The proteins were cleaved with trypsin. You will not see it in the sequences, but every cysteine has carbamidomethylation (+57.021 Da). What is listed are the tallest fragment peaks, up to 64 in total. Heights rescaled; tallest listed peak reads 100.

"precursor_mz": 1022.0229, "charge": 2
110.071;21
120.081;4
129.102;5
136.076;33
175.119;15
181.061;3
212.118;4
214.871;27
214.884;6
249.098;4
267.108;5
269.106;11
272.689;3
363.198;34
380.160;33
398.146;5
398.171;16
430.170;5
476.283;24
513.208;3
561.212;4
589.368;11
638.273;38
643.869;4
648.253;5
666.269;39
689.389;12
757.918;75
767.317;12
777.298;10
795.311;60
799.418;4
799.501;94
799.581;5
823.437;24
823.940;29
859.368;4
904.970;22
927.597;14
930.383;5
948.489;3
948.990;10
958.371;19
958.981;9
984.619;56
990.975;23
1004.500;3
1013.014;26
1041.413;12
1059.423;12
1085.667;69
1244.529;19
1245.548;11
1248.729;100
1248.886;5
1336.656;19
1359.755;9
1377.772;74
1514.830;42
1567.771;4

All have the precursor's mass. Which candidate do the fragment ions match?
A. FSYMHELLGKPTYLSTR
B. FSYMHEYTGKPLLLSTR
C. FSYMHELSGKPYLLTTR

B: FSYMHEYTGKPLLLSTR. Count of matched b and y ions: 15 for A, 23 for B and 12 for C.

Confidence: almost certain
Fragment assignments: y11 = 1248.729; y7 = 799.501; y13(2+) = 757.918; y12 = 1377.772; y10 = 1085.667; b6 = 795.311; y9 = 984.619; y13 = 1514.830; b5 = 666.269; a5 = 638.273; y3 = 363.198; imm. Y = 136.076; b3-18 = 380.160; y14(2+) 13C = 823.940; p-18(2+) = 1013.014; y14(2+) = 823.437; y4 = 476.283; y15(2+) = 904.970; imm. H = 110.071; b10 = 1244.529; b7 = 958.371; b3 = 398.171; y1 = 175.119; y8 = 927.597; a6 = 767.317; b8-18 = 1041.413; y12(2+) = 689.389; b8 = 1059.423; y5 = 589.368; int(MH) = 269.106; b6-18 = 777.298; y12-18 = 1359.755; int(HE) = 267.108; a7 = 930.383; int(MHE) = 398.146; b5-18 = 648.253; int(HEY) = 430.170; imm. F = 120.081; int(YMHE) = 561.212; b13 = 1567.771; int(HE-18) = 249.098; y16(2+) = 948.489